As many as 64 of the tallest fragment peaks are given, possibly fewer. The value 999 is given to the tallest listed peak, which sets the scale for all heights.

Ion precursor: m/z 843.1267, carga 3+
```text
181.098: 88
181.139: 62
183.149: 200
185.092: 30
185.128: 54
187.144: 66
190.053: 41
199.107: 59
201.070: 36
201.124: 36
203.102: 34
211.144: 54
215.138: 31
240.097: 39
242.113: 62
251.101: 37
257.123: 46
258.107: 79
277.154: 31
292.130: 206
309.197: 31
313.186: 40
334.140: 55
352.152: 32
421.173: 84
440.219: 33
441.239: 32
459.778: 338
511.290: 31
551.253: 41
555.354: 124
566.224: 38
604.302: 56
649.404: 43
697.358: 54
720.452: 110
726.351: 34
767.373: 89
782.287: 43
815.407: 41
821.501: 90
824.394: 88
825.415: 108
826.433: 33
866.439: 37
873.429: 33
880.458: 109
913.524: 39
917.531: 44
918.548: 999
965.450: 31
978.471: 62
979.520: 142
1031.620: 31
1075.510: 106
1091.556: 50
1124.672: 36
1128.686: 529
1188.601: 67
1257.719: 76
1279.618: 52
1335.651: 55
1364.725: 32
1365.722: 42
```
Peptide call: LAQQYYLVYQEPIPTAQLVQR(+6)
Reliability: secure
Calculated monoisotopic mass: 2526.3578 Da
Explained intensity: 68%
Backbone bonds with an ion: 16 of 20
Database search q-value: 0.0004
Residues whose order the peaks leave open: L1-A2, Y9-Q10, Q17-V19
Annotation:
- y1, 181.139
- y2, 309.197
- y5, 649.404
- y6, 720.452
- y7, 821.501
- y8, 918.548
- y8^2, 459.778
- y9, 1031.620
- y10, 1128.686
- y11, 1257.719
- b2, 185.128
- b3, 313.186
- b4, 441.239
- b5, 604.302
- b6, 767.373
- b7, 880.458
- b8, 979.520
- PT-H2O internal, 181.098
- PI-CO internal, 183.149
- PT internal, 199.107
- PI internal, 211.144
- QE-H2O internal, 240.097
- QQ internal, 257.123
- QE internal, 258.107
- YL internal, 277.154
- QY internal, 292.130
- YQE internal, 421.173
- YYL internal, 440.219
- PTAQL internal, 511.290

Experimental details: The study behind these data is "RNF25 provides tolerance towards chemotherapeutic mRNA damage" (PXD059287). Sample: Homo sapiens. SILAC HAP1 lysates (RIPA, 500 mM NaCl, sonication) pooled 1:1:1, acetone precipitated, trypsin digested; diGly antibody or TiO2 enrichment, SCX fractionation, StageTips; nanoLC C18 55 cm, DDA top15 HCD on Orbitrap. Experimental condition: strain: HAP1; material: cells; dose: 5 µM; time: 4 hours; extract: diGly (ubiquitin remnant) peptide enrichment. The proteins underwent trypsin digestion. Instrument and fragmentation method: Q Exactive Plus, HCD.